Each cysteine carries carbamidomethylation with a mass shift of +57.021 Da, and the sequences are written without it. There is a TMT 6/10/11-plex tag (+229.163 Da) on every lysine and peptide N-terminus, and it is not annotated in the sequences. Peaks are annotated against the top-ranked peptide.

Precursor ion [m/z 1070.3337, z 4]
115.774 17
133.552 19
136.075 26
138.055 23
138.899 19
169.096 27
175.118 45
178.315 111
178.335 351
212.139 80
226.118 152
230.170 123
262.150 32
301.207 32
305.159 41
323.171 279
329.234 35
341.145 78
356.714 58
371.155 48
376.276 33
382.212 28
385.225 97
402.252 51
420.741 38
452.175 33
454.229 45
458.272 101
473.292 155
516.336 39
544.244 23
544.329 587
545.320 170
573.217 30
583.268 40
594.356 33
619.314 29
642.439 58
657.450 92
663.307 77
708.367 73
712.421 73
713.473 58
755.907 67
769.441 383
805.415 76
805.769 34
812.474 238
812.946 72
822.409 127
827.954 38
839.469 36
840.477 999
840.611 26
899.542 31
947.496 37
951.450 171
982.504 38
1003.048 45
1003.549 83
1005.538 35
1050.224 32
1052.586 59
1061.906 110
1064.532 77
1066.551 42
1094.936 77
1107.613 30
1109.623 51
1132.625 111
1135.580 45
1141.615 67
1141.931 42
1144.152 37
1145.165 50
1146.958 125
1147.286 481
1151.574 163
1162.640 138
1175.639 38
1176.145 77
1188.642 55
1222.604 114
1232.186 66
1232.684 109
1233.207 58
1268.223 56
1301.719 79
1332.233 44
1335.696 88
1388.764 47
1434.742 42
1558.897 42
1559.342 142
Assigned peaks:
y1 +R	175.12
y2 +S	262.15
y4 +PV	458.27
y6 +YS	708.37
y7 +N	822.41
y8 +E	951.45
y9 +L	1064.53
y10 +S	1151.57
y11 +A	1222.60
y12 +I	1335.70
y13 +V	1434.74
y22^2	1332.23
y23^2 +L	1388.76
y29^3	1146.96
b1 +A	301.21
b2 +T	402.25
b3 +A	473.29
b4 +A	544.33
b6 +PA	712.42
b7 +G	769.44
b8 +A	840.48
b11 +PPQ	1162.64
b19^2	1175.64
b20^2 +L	1232.19
a4	516.34
int. AP	169.10
int. PQ	226.12
int. PPQ	323.17
int. PQD	341.15
int. PQDL	454.23
int. PQDLE	583.27
int. PNGLVI	594.36
int. PPQPQD	663.31
Y immonium	136.08
intact tag	230.17
y29^3 isotope	1147.29
b19^2 isotope	1176.15
b20^2 isotope	1232.68
Best match: ATAAPAGAPPQPQDLEFTKLPNGLVIASLENYSPVSR
Reliability: 99%
Next best: none
PTMs: only the fixed ones
Theoretical neutral mass: 4277.3102 Da
Precursor error: -1.0 ppm
From protein: Cytochrome b-c1 complex subunit 2, mitochondrial (UQCRC2, P22695)
Residues: 24-60
Protein's organism: Homo sapiens
Neutral mass: 4277.306 Da
Residues the ladder does not order: P5-A6, P9-Q11, P12-D14, E16-K19, P21-L24, Y32-S33, P34-V35

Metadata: Origin (species): Homo sapiens. Recorded for this sample: material: cultured cells. Cleaved with trypsin. Mass spectrometer Orbitrap Fusion Lumos, fragmentation HCD.